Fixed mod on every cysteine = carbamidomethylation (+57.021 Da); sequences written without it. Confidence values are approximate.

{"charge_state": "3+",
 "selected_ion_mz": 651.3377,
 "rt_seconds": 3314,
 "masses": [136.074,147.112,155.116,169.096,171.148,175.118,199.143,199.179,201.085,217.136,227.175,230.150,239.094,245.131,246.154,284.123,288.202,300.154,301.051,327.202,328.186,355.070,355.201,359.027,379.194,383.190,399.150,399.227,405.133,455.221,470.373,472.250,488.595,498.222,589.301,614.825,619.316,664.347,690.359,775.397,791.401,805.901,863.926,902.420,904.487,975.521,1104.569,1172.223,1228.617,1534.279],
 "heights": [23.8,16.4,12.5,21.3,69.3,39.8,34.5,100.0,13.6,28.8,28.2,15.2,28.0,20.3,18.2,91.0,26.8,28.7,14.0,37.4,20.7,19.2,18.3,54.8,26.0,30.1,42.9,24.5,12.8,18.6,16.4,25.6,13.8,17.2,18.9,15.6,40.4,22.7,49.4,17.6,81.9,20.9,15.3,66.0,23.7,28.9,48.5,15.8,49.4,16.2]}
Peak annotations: 147.112 -> y1 +K | 589.301 -> y5 | 902.420 -> y8 +PES | 1228.617 -> y11 +PTK | 614.825 -> y11++ | 664.347 -> y12++ +V | 805.901 -> y15++ +PAD | 227.175 -> b2 +IL | 904.487 -> b9-H2O | 199.179 -> a2 | 284.123 -> internal-DPA | 327.202 -> internal-PTK | 383.190 -> internal-PADV | 399.150 -> internal-DPAD
Putative IDs: {"ILDPADVPTKPESPDVMK": "90%"}
Elemental formula: C86H142N20O29S | Monoisotopic mass: 1950.9972 Da | Intensity explained: 37% | Backbone bonds with an ion: 7 of 17 | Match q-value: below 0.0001 | Neutral mass: 1950.991 Da | Order not fixed by the main ion series: P4-D6, P8-K10, P11-S13, P14-M17
Further peaks fit a co-eluting peptide: VVEAITAFPEAR, charge 2, m/z 651.85; its peaks: 175.118 -> y1 | 199.143 -> b2 | 246.154 -> y2 | 328.186 -> b3 | 472.250 -> y4 | 619.316 -> y5 | 791.401 -> y7 | 975.521 -> y9 | 1104.569 -> y10

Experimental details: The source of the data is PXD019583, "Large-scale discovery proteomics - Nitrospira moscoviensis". Organism: Nitrospira moscoviensis. Recorded for this sample: run type: fraction series; strain: M-1; genome: NZ_CP011801.1; material: cells; medium: NOB mineral salts medium with nitrite; setting: membrane bioreactor, steady state; extract: soluble protein fraction, high pH reversed-phase fractionated; fraction: high pH fraction 8. The enzyme used for digestion was trypsin. These spectra were measured on Q Exactive.